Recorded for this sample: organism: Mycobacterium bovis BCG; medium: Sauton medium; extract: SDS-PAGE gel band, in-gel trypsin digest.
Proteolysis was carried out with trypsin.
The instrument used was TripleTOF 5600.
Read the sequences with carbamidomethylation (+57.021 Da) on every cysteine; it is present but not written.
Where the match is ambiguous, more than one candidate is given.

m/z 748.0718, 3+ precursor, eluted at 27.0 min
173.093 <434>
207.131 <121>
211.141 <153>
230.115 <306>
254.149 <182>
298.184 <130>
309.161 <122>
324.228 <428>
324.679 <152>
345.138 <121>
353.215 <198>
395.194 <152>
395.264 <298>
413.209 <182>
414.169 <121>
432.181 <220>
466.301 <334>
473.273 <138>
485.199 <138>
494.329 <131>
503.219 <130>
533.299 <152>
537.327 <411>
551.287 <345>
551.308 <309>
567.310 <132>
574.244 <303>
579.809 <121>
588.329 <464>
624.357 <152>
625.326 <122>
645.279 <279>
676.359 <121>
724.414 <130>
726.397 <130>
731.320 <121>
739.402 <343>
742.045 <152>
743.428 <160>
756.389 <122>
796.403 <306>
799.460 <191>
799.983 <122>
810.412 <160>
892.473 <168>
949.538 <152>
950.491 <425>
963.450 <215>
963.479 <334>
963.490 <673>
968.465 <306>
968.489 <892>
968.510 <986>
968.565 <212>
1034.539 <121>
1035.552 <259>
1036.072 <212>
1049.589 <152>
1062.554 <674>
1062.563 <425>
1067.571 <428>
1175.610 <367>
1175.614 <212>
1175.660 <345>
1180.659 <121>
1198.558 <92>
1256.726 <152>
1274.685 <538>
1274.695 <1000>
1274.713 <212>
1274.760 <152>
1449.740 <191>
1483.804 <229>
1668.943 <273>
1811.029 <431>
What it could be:
  AHGLATPISDVLVPLLAAASDGPG [99%]
Mods: none
Elemental formula: C100H164N26O32
Calculated mass: 2241.2005 Da
Precursor mass error: -3.1 ppm
Intensity explained: 52%
Precursor neutral mass: 2241.194 Da
Annotation:
173.093: y2
211.141: int. PI
230.115: y3
324.228: int. PLL
324.679: b7++
345.138: y4
395.264: int. PLLA
413.209: int. PISD
414.169: y5-H2O
432.181: y5
466.301: int. PLLAA
485.199: y6-H2O
503.219: y6
533.299: b6-H2O
551.287: b6
574.244: y7
588.329: b12++
645.279: y8
742.045: precursor-H2O+++
743.428: b8-H2O
799.460: b16++
949.538: b20++
950.491: y11-H2O
963.490: b10
968.510: y11
1035.552: b22++
1049.589: y12-H2O
1062.554: b11
1067.571: y12
1175.660: b12
1180.659: y13
1256.726: b13-H2O
1274.713: b13
1668.943: b17
1811.029: b19